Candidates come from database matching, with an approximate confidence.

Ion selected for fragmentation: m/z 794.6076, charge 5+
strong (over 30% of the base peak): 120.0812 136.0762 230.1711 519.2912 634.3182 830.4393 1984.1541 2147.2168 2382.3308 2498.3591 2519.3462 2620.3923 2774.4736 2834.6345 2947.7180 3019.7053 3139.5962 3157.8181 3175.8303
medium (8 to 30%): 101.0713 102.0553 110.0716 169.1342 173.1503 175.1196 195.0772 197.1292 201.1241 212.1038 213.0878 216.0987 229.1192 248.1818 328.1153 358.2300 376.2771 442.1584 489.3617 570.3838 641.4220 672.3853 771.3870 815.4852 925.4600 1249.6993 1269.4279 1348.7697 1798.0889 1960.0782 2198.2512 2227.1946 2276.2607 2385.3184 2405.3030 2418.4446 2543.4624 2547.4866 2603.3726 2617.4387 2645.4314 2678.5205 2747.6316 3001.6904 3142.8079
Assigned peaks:
101.0713: imm. Q
102.0553: imm. E
120.0812: imm. F
136.0762: imm. Y
175.1196: y1
230.1711: whole tag
358.2300: b1
519.2912: y5
634.3182: y6
830.4393: y8
1249.6993: b7
1348.7697: b8
2198.2512: b13
2498.3591: b16
2617.4387: a17
2645.4314: b17
2774.4736: b18
3139.5962: b21
Top candidate: [TMT6plex]-QFSANDK[TMT6plex]VYTVEK[TMT6plex]ADNFEYSDPVDGSISR
Confidence: 90%
Modifications: a TMT 6/10/11-plex tag on the N-terminus, a TMT 6/10/11-plex tag on K7 and a TMT 6/10/11-plex tag on K13 | Molecular formula: C167[13C]12H273N40[15N]3O58 | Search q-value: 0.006 | Protein's organism: Homo sapiens | Stretches of unproven order: F2-K7, Y9-K13, A14-N16, Y19-D21, P22-V23, G25-S28

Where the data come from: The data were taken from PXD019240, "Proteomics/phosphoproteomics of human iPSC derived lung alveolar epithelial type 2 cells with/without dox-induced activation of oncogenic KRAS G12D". This one is from Homo sapiens. The sample: strain: iPSC line with NKX2-1 GFP and SFTPC tdTomato reporters; material: iPSC-derived alveolar epithelial type 2 cells; genotype: doxycycline-inducible KRAS G12D in AAVS1; extract: whole proteome; tmt mix: doxycycline vs vehicle. Digestion: trypsin. Spectra from Q Exactive HF-X. Note that fragments of known charge are reported as if singly charged.